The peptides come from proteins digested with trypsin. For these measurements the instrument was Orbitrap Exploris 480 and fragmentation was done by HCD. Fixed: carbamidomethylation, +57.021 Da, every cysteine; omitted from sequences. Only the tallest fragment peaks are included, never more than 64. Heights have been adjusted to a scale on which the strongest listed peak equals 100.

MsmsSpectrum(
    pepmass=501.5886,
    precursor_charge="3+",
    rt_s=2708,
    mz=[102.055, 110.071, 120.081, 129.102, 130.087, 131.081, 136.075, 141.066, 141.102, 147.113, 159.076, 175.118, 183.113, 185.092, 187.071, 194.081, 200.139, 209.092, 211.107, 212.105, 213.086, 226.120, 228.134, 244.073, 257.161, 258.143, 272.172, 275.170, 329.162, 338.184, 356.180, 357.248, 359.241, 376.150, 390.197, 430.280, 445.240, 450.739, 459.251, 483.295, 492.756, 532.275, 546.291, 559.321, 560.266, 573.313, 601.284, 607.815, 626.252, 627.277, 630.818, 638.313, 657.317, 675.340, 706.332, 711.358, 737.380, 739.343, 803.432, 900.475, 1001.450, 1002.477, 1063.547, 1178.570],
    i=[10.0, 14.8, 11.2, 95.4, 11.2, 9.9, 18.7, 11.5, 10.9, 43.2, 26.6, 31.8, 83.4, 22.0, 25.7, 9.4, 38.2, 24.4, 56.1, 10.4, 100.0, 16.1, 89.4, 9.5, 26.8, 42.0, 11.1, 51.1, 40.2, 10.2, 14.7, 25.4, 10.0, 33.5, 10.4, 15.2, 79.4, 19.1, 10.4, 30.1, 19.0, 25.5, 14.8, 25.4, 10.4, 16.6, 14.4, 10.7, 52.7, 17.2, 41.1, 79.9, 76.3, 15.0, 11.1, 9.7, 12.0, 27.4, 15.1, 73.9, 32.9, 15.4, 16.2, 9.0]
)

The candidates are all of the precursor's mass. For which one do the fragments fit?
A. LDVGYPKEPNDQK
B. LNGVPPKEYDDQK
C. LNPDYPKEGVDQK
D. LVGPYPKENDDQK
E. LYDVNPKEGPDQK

C = LNPDYPKEGVDQK.

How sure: 0.99
Fragment assignments:
147.11	y1
275.17	y2
390.20	y3
546.29	y5
675.34	y6
803.43	y7
900.48	y8
450.74	y8^2+
1063.55	y9
532.28	y9^2+
1178.57	y10
638.31	y11^2+
228.13	b2
129.10	y1-H2O
130.09	y1-NH3
257.16	y2-H2O
258.14	y2-NH3
657.32	y6-H2O
329.16	y6-H2O^2+
211.11	b2-NH3
200.14	a2
159.08	int(EG-CO)
185.09	int(PD-CO)
187.07	int(EG)
212.11	int(NP)
213.09	int(PD)
376.15	int(PDY)
102.06	Imm-E
136.08	Imm-Y